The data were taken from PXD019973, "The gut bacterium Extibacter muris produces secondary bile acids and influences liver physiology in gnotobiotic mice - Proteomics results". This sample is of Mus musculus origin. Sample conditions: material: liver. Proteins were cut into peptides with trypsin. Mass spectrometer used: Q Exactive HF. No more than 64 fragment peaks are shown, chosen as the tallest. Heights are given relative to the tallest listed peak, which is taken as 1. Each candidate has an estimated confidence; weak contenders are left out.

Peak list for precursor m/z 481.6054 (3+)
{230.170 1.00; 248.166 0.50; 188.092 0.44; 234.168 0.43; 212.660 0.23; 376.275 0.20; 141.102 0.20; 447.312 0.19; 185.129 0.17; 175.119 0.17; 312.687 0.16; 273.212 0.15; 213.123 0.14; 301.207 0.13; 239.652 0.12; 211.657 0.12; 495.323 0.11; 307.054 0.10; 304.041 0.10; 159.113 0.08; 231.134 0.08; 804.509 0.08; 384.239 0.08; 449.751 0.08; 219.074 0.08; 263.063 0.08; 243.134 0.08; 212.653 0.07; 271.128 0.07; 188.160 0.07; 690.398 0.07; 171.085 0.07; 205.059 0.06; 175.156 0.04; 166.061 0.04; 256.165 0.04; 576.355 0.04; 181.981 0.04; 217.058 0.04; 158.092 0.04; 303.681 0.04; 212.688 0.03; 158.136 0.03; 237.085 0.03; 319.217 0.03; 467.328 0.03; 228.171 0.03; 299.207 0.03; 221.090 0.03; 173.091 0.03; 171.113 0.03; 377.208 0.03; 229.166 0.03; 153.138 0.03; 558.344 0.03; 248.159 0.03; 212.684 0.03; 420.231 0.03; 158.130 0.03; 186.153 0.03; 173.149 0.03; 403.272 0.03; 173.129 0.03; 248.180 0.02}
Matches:
#1 K(+229.16)HEENEAK(+229.16), 0.65
#2 (+229.16)-KHEENEAK(+229.16), 0.25
Localization is not certain.
Fragment assignments for the first candidate: tag ion 230.17; b2-NH3++ 239.65; b2++ 248.17; b3-H2O++ 303.68; b3++ 312.69; y1 376.28; b4++ 377.21; y2 447.31; a2 467.33; b2 495.32; y3-H2O 558.34; y3 576.36; y4 690.40